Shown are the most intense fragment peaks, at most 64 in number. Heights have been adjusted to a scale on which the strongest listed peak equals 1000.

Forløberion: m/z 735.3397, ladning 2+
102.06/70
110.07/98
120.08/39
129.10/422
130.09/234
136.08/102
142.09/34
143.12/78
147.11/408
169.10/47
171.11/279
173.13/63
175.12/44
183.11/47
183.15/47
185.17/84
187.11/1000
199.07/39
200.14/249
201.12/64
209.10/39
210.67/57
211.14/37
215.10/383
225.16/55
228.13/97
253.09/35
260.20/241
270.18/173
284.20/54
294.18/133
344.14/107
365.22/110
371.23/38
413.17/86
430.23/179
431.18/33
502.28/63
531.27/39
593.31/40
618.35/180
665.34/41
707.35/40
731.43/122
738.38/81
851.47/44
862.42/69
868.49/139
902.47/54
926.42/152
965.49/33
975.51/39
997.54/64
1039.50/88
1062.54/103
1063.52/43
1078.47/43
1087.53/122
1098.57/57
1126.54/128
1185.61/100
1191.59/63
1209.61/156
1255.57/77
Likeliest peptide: DVESLNM(+15.99)YHAFK
Confidence in the match: 99%
PTMs: oxidation on M7; Chemical formula: C65H96N16O21S; Calculated monoisotopic mass: 1468.6657 Da; Share of listed intensity explained: 61%; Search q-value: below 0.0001; From protein: Trehalose-6-phosphate hydrolase (treA, P39795); Protein positions: 385-396; Species: Bacillus subtilis; Stretches of unproven order: D1-V2, N6-M7
Annotation: 187.11 = a2, 129.10 = y1-H2O, 147.11 = y1, 215.10 = b2, 200.14 = int. LN-CO, 130.09 = y1-NH3, 926.42 = y7, 294.18 = y2, 1126.54 = y9, 365.22 = y3, 344.14 = b3, 1062.54 = y9-CH4SO, 136.08 = Imm-Y, 110.07 = Imm-H, 228.13 = int. LN, 1039.50 = y8, 413.17 = b4-H2O, 1255.57 = y10, 102.06 = Imm-E, 862.42 = y7-CH4SO, 201.12 = int. SL, 502.28 = y4, 173.13 = int. SL-CO, 183.11 = int. SL-H2O, 665.34 = y5, 120.08 = Imm-F, 975.51 = y8-CH4SO, 209.10 = int. HA, 431.18 = b4

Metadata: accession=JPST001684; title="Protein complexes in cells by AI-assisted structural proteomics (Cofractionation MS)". The origin of the sample is Bacillus subtilis subsp. subtilis str. 168. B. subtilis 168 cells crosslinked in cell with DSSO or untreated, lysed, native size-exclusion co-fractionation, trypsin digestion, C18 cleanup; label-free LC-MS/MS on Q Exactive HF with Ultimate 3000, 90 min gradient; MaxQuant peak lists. Sample conditions: strain: 168. Digested with trypsin.